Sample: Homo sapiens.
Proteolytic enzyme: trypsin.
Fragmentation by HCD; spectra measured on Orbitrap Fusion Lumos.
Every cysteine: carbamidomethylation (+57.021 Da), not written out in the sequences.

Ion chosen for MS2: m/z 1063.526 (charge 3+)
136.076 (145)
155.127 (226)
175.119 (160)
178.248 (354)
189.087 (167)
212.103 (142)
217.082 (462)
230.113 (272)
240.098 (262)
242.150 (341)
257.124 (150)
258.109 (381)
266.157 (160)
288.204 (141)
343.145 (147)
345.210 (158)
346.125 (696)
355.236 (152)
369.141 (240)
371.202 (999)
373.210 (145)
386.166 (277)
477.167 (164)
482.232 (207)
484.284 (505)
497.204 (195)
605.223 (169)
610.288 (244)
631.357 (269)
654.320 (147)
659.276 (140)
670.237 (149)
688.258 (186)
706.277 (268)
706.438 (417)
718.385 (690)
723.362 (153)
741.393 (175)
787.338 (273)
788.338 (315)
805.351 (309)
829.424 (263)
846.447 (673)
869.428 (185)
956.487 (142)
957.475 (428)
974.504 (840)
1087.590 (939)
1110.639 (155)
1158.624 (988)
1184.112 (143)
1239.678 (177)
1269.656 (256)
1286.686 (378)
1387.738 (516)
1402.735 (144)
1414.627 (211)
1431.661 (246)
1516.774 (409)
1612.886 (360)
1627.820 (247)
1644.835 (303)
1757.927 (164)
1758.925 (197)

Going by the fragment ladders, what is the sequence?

The precursor at m/z 1063.526, charge 3+, has a neutral mass of 3187.556 Da.

Series: y; read from: C-terminus; start: water plus a proton (19.018):
y1 155.127: +136.109 = K(+8.01)
y3 371.202: +216.075 = maybe D + T, or E + S; order not shown
y4 484.284: +113.082 = L/I
y5 631.357: +147.073 = F
y6 718.385: +87.028 = S
y7 846.447: +128.062 = Q
y8 974.504: +128.057 = Q
y9 1087.590: +113.086 = L/I
y10 1158.624: +71.034 = A
y11 1286.686: +128.062 = Q
y12 1387.738: +101.052 = T
y13 1516.774: +129.036 = E
y14 1644.835: +128.061 = Q
y15 1757.927: +113.092 = L/I
Difference between MH+ and the last y ion: 1430.64 = residues not identified by this step

Stepping through the b ions from the N-terminus, beginning from a proton (1.007):
b2 217.082: +216.075 = maybe D + T, or E + S; order not shown
b3 346.125: +129.043 = E
b4 477.167: +131.042 = M
b5 605.223: +128.056 = Q
b6 706.277: +101.054 = T
b7 805.351: +99.074 = V
b? 1431.661: +626.310 = residues not identified by this step

These steps get as far as [gap 216.075]EMQTV[gap 626.310]LQETQALQQSFL[gap 216.075]K[Label:13C(6)15N(2)], leaving the gaps open. Each L may be isoleucine.

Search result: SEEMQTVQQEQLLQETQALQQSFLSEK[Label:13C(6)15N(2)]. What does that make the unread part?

Gap 216.075 -> SE (216.075)
Gap 626.310 -> QQEQL (626.302)
Gap 216.075 -> SE (216.075)
Whole peptide: calculated 3187.543 Da, measured 3187.556.

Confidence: 0.99
Labelled peaks: y3 at 371.202 | y10 at 1158.624 | y9 at 1087.590 | y8 at 974.504 | b3 at 346.125 | y6 at 718.385 | y7 at 846.447 | y12 at 1387.738 | y4 at 484.284 | b2 at 217.082 | y8-NH3 at 957.475 | y13 at 1516.774 | internal QE at 258.109 | y11 at 1286.686 | internal QL at 242.150 | b7 at 805.351 | y14 at 1644.835 | internal QQE at 386.166 | b7-H2O at 787.338 | internal QT at 230.113 | y5 at 631.357 | b6 at 706.277 | y7-NH3 at 829.424 | internal QE-H2O at 240.098 | y11-NH3 at 1269.656 | y14-NH3 at 1627.820 | b12 at 1431.661 | y1 at 155.127 | b12-NH3 at 1414.627 | y15 isotope at 1758.925 | b6-H2O at 688.258 | b5 at 605.223 | a2 at 189.087 | b4 at 477.167 | y15 at 1757.927 | y2-H2O at 266.157 | internal QLL at 355.236 | internal QQ at 257.124 | y20-NH3 2+ at 1184.112 | y8-H2O at 956.487 | internal QT-H2O at 212.103